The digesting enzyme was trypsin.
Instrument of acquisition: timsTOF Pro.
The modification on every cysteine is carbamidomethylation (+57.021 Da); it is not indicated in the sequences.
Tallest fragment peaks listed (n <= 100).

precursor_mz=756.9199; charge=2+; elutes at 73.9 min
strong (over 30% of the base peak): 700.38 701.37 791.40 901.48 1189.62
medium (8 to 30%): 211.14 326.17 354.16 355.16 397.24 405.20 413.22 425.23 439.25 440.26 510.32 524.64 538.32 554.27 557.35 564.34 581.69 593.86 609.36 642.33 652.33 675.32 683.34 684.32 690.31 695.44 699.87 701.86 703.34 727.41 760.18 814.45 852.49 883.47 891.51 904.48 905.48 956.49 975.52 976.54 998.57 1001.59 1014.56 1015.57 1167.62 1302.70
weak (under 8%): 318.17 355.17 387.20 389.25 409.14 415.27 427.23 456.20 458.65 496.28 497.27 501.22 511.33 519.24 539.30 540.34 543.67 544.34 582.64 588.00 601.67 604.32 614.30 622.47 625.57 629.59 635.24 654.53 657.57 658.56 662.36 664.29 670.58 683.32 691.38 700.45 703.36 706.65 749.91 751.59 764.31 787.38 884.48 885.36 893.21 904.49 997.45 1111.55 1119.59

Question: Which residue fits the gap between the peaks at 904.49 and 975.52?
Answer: The step is 71.03; alanine (A) has residue mass 71.04 and matches it.

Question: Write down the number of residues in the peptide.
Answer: Peptide length = 13 residues.

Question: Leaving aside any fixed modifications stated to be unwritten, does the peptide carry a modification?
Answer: The answer is no.

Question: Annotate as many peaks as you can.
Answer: {"b2": 211.14, "int. PLD": 326.17, "y6-H2O²⁺": 387.20, "y3": 389.25, "int. PLDV": 425.23, "b4": 439.25, "b5": 538.32, "b6": 609.36, "y5": 662.36, "y12-H2O²⁺": 691.38, "y12²⁺": 700.38, "y6": 791.40, "y7": 904.49, "y8": 975.52, "y10": 1189.62, "y11": 1302.70}

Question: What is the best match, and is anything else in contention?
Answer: LPLDVAIECLTLR - 0.99

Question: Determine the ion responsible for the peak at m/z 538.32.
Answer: m/z 538.32, ion b5, the first 5 residues (LPLDV), charge 1+.